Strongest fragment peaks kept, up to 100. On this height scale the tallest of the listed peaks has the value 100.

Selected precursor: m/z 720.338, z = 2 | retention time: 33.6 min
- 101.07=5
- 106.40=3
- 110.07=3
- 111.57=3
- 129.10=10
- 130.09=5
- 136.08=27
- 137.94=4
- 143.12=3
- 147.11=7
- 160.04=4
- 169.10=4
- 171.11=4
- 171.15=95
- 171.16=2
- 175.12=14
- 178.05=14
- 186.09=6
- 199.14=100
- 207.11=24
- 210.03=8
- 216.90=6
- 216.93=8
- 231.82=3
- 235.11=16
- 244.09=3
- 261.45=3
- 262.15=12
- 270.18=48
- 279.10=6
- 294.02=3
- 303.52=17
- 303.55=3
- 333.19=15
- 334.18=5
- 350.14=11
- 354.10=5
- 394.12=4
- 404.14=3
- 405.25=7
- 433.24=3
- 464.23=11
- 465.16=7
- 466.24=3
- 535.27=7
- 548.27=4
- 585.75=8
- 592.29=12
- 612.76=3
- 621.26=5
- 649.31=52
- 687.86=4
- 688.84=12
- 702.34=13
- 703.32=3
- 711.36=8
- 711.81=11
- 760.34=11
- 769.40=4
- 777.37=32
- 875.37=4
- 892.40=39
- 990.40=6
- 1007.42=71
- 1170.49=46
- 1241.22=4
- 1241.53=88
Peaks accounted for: {"y1 +R": 175.12, "y2 +S": 262.15, "y3 +A": 333.19, "y4 +M": 464.23, "y5 +A": 535.27, "y6 +G": 592.29, "y7 +G": 649.31, "y8 +Q": 777.37, "y9 +D": 892.40, "y10 +D": 1007.42, "y11 +Y": 1170.49, "y11^2": 585.75, "y12 +A": 1241.53, "y12^2": 621.26, "b2 +VV": 199.14, "b3 +A": 270.18, "b4 +Y": 433.24, "b5 +D": 548.27, "y8-NH3": 760.34, "y9-NH3": 875.37, "y10-NH3": 990.40, "y12-NH3^2": 612.76, "a2": 171.15, "a4": 405.25, "precursor-NH3^2": 711.81, "int VA-CO": 143.12, "int VA": 171.11, "int QG": 186.09, "int AY-CO": 207.11, "int AY": 235.11, "int DQ": 244.09, "int YD": 279.10, "int VAY": 334.18, "int AYD": 350.14, "int YDD": 394.12, "int AYDD": 465.16, "immonium Q": 101.07, "immonium Y": 136.08}
Candidate: VVAYDDQGGAMASR
Confidence: almost certain
Modifications: none; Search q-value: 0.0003; Order not shown by the fragments: none

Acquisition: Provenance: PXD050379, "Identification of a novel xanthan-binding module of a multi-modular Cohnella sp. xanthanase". The analysed material came from Cohnella sp. Sample conditions: strain: 56 VKM B-36720; genome: JAZDQE000000000; material: culture supernatant (secretome); extract: in-gel tryptic digest. The proteins had been digested by trypsin. MS2 spectra: HCD, acquired on Q Exactive HF.